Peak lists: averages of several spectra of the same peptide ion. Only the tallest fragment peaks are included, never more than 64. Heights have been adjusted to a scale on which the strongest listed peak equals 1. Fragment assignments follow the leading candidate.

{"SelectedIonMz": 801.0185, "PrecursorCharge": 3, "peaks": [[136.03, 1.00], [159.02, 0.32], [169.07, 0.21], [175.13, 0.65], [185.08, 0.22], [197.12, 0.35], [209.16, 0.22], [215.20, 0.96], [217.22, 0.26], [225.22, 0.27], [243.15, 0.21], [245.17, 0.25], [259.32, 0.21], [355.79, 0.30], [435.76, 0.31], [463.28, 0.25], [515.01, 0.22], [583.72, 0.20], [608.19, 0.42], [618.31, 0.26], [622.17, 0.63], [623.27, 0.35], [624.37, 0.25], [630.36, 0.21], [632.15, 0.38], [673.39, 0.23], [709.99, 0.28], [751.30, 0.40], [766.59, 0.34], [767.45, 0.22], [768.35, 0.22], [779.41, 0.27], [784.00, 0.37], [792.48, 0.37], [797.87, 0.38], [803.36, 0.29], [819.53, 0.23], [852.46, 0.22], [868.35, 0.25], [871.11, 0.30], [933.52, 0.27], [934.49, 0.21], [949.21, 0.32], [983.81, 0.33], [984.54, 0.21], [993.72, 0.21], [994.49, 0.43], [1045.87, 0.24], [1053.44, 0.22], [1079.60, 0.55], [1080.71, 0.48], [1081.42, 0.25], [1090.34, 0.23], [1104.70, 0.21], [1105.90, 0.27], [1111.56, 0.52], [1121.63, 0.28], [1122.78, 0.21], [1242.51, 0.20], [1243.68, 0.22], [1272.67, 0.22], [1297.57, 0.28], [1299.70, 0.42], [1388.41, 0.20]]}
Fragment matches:
| m/z | ion |
|---|---|
| 136.03 | imm. Y |
| 159.02 | imm. W |
| 175.13 | y1 |
| 215.20 | a2 |
| 225.22 | b2-H2O |
| 243.15 | b2 |
| 623.27 | y5 |
| 709.99 | b11^2+ |
| 751.30 | y6 |
| 779.41 | b6-H2O |
| 868.35 | b7 |
| 1111.56 | y9 |
| 1297.57 | y10 |
Candidate sequences:
1. EIDEYFAHVWQTMQAC(mmts)IDR - 0.90
PTMs: methylthio (MMTS) blocking on C16 | Formula: C105H153N27O32S3 | Share of listed intensity explained: 28% | Bond coverage: 8 of 18

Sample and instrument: The sample is from Escherichia coli. The method of fragmentation was HCD. MS2 resolution: low (0.5 m/z tolerance).